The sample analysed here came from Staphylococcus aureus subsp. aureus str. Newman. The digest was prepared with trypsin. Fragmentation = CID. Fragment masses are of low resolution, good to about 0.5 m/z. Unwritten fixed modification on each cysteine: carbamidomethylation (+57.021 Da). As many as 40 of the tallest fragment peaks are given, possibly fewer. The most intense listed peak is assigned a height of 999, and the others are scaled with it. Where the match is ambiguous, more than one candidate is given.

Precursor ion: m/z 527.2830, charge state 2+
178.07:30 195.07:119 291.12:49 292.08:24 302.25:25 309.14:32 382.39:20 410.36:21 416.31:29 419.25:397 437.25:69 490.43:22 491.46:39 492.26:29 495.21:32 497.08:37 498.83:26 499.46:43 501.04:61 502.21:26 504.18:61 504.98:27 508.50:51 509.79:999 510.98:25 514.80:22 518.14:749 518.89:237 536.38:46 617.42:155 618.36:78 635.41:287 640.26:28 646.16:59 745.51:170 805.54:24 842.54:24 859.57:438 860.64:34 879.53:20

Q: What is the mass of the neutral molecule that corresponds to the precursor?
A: Neutral mass: 1052.551 Da; formula: (m/z − 1.00728) × 2.

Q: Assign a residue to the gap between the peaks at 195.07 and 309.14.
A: The gap comes to 114.07. The residue that fits is asparagine (N), residue mass 114.04.

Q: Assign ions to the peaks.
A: 419.25 y3; 617.42 y5; 745.51 y6; 859.57 y7; 498.83 y8 2+; 195.07 b2; 309.14 b3; 437.25 b4; 536.38 b5; 635.41 b6; 879.53 b8; 842.54 y7-NH3; 291.12 b3-H2O; 518.14 precursor-H2O 2+; 860.64 y7 isotope

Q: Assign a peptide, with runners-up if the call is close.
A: GHNQVVPFR [0.99]

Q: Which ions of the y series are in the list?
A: y3, y5, y6, y7 and y8.